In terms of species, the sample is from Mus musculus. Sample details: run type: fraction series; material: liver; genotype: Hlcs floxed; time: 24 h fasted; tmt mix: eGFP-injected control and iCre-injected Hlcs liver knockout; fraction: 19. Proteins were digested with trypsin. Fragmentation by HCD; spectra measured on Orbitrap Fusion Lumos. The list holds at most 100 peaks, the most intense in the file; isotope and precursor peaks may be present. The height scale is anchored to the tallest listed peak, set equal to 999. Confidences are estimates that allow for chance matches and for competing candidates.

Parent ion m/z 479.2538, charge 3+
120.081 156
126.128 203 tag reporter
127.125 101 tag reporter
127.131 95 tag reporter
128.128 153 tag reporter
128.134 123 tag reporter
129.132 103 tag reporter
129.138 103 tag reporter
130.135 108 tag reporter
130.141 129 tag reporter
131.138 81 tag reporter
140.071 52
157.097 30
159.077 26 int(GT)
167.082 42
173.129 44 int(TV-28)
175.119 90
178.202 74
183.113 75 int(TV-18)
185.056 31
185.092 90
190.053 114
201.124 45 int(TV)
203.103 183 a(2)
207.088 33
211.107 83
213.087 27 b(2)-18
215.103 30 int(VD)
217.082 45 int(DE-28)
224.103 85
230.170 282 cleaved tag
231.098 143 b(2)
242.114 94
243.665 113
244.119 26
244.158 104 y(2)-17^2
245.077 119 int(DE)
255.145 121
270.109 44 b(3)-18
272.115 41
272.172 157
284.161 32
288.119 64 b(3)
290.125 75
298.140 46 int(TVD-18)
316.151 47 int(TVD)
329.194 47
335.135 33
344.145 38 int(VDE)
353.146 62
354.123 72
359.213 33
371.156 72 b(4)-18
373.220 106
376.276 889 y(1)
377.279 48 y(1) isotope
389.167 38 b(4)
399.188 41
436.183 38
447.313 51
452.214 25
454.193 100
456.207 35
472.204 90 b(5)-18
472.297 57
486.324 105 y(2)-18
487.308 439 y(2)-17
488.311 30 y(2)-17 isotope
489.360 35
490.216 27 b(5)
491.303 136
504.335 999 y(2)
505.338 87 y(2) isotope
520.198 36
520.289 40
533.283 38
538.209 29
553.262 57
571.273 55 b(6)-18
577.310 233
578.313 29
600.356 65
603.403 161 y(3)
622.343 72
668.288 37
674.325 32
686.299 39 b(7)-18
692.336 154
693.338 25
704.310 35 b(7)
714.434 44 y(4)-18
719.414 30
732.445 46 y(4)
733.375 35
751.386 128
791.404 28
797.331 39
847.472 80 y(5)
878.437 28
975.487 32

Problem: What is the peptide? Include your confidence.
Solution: TEGTTVDEVQK[+229.1629]
Confidence in the match: 99%

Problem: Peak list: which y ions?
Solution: y1, y2, y3, y4 and y5.

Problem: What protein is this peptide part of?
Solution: Complement component C8 alpha chain (C8a, Q8K182), residues 364 to 374.

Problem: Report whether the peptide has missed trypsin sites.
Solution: No missed cleavages.

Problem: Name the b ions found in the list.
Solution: b2, b3, b4, b5 and b7.